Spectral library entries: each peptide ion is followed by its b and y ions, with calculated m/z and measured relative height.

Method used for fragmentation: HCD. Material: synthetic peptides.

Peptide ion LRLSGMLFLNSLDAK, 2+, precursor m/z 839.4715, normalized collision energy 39
147.113;64% "y1"
218.150;86% "y2"
270.192;12% "b2"
333.177;37% "y3"
386.231;4% "b7^2+"
446.261;10% "y4"
459.765;7% "b8^2+"
470.309;2% "b4"
516.307;3% "b9^2+"
527.330;3% "b5"
533.293;16% "y5"
573.329;3% "b10^2+"
647.336;11% "y6"
658.370;28% "b6"
760.420;7% "y7"
771.455;77% "b7"
907.488;4% "y8"
918.523;100% "b8"
1031.607;38% "b9"
1145.650;26% "b10"
1232.682;18% "b11"
1345.766;3% "b12"
1460.793;42% "b13"

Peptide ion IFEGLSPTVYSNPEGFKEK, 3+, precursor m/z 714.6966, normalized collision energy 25
147.113;2% "y1"
261.160;71% "b2"
276.155;3% "y2"
390.202;11% "b3"
404.250;4% "y3"
417.721;5% "y7^2+"
447.224;11% "b4"
474.743;1% "y8^2+"
518.259;2% "y9^2+"
551.319;1% "y4"
560.308;4% "b5"
599.791;3% "y10^2+"
608.340;4% "y5"
647.340;3% "b6"
649.325;3% "y11^2+"
699.849;2% "y12^2+"
737.383;1% "y6"
748.375;49% "y13^2+"
791.891;45% "y14^2+"
834.436;15% "y7"
845.440;1% "b8"
848.433;11% "y15^2+"
876.944;56% "y16^2+"
941.465;100% "y17^2+"
944.509;2% "b9"
948.479;4% "y8"
1014.999;30% "y18^2+"
1035.510;8% "y9"
1198.574;12% "y10"
1297.642;2% "y11"
1398.690;1% "y12"
1495.743;6% "y13"
1582.775;1% "y14"

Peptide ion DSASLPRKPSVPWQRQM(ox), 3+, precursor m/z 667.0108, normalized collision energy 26
166.053;25% "y1"
203.066;11% "b2"
274.103;5% "b3"
361.135;14% "b4"
431.205;100% "y6^2+"
450.213;7% "y3"
474.219;5% "b5"
480.740;3% "y7^2+"
569.814;9% "b11^2+"
572.782;3% "y9^2+"
578.271;11% "y4"
618.341;4% "b12^2+"
711.380;2% "b13^2+"
714.880;2% "y11^2+"
763.406;59% "y12^2+"
819.948;9% "y13^2+"
853.460;2% "b15^2+"
855.468;6% "b8"
861.404;55% "y6"
863.464;31% "y14^2+"
898.983;16% "y15^2+"
1138.621;22% "b11"

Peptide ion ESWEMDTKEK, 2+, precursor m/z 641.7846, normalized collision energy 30
147.113;20% "y1"
217.082;12% "b2"
276.155;16% "y2"
376.186;1% "y6^2+"
403.161;9% "b3"
404.250;14% "y3"
440.708;4% "y7^2+"
504.211;3% "b8^2+"
505.298;37% "y4"
532.204;7% "b4"
533.747;40% "y8^2+"
577.263;29% "y9^2+"
620.325;52% "y5"
663.244;1% "b5"
751.365;100% "y6"
778.271;1% "b6"
880.408;84% "y7"
1007.414;3% "b8"
1066.487;31% "y8"
1136.456;9% "b9"
1153.519;5% "y9"

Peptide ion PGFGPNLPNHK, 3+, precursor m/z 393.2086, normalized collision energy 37
147.113;19% "y1"
155.081;51% "b2"
248.137;9% "y4^2+"
284.172;56% "y2"
302.150;23% "b3"
359.171;100% "b4"
398.215;23% "y3"
456.224;15% "b5"
495.267;62% "y4"
570.267;25% "b6"
608.352;8% "y5"
876.469;2% "y8"

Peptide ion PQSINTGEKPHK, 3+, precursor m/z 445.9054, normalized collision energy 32
147.113;82% "y1"
226.119;78% "b2"
313.151;54% "b3"
381.224;100% "y3"
426.235;42% "b4"
555.799;35% "y10^2+"
619.828;39% "y11^2+"
695.383;100% "y6"
796.431;39% "y7"
910.474;76% "y8"